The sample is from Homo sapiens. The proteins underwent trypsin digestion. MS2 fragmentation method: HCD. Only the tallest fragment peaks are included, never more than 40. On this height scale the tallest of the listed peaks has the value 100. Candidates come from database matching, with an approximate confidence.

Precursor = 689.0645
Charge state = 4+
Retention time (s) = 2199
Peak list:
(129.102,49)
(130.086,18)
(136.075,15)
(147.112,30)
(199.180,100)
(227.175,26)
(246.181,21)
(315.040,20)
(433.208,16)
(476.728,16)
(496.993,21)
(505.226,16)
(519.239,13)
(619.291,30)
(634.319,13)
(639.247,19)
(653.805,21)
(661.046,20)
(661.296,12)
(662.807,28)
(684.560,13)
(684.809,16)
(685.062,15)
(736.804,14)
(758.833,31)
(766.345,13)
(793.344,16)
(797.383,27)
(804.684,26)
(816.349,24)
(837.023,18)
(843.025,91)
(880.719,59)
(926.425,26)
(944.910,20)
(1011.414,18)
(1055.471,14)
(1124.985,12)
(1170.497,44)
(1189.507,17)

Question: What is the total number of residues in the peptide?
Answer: Its length is 23 residues.

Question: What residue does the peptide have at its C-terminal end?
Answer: Lysine, i.e. K.

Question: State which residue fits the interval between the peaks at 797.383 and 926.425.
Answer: They sit 129.042 apart, and that matches glutamate (E) (residue mass 129.043).

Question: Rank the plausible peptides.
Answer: LLDDRHDSGLDSMKDEEYEQMVK (prob. 99%)

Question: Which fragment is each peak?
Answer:
- 129.102: y1-H2O
- 130.086: y1-NH3
- 136.075: imm Y
- 147.112: y1
- 199.180: a2
- 227.175: b2
- 246.181: y2
- 433.208: b7++
- 476.728: b8++
- 619.291: b11++
- 634.319: y5
- 653.805: b12-H2O++
- 662.807: b12++
- 684.560: parent-H2O++++
- 684.809: parent-NH3++++
- 685.062: parent-NH3++++ M+1
- 758.833: y12++
- 766.345: y19+++
- 797.383: y6
- 804.684: y20+++
- 816.349: y13++
- 843.025: y21+++
- 880.719: y22+++
- 926.425: y7
- 944.910: y16++
- 1055.471: y8
- 1124.985: b19++
- 1170.497: y9

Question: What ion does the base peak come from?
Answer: m/z 199.180, ion a2, the first 2 residues (LL), charge 1+, minus CO.

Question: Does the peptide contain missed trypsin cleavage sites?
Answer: Cleavage did not occur after R5 and K14; the total is 2.

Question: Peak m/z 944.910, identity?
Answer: Ion: y16++. m/z: 944.910. Corresponds to the last 16 residues (SGLDSMKDEEYEQMVK), charge 2+.